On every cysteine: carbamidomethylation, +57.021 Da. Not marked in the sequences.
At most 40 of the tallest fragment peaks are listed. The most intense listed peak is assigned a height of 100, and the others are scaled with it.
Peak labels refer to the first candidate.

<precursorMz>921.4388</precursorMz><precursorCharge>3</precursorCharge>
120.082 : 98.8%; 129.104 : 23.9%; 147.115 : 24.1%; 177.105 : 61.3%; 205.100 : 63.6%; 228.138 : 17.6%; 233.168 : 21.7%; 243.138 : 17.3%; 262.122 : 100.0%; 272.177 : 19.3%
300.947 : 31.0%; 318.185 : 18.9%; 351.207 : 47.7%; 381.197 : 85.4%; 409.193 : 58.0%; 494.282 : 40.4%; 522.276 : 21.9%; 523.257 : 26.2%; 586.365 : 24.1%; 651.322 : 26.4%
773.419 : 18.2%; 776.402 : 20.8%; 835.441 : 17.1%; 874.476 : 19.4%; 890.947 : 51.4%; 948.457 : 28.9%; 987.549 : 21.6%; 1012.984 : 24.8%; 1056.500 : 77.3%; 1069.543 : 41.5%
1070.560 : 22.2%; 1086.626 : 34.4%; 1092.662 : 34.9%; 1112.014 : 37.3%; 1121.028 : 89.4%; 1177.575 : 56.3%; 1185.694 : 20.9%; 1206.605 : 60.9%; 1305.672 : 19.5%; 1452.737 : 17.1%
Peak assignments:
y1	147.115
y3	351.207
y5	523.257
y8	835.441
y10	1069.543
y11	1206.605
y12	1305.672
y13	1452.737
y17++	890.947
y18++	948.457
y19++	1012.984
y21++	1121.028
y22++	1177.575
b2	205.100
b3	262.122
b4	409.193
b5	522.276
b6	651.322
b20++	1056.500
y1-H2O	129.104
b21-NH3++	1112.014
a2	177.105
a4	381.197
a5	494.282
int. IE	243.138
int. GFI	318.185
imm(F)	120.082
Assignment: GFGFIESEDGGDVFVHFSAIQGDGFK, 0.99
Modifications: none; Elemental formula: C127H176N30O40; Error: +10.3 ppm; Species: Carnobacterium maltaromaticum; Observed mass: 2761.295 Da

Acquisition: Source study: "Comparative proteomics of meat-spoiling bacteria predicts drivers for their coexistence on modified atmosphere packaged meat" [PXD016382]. Conditions of this sample: material: bacterial cells; medium: meat simulation medium; time: exponential growth phase. Digestion was done with trypsin. Acquisition details: instrument Q Exactive HF-X, fragmentation HCD.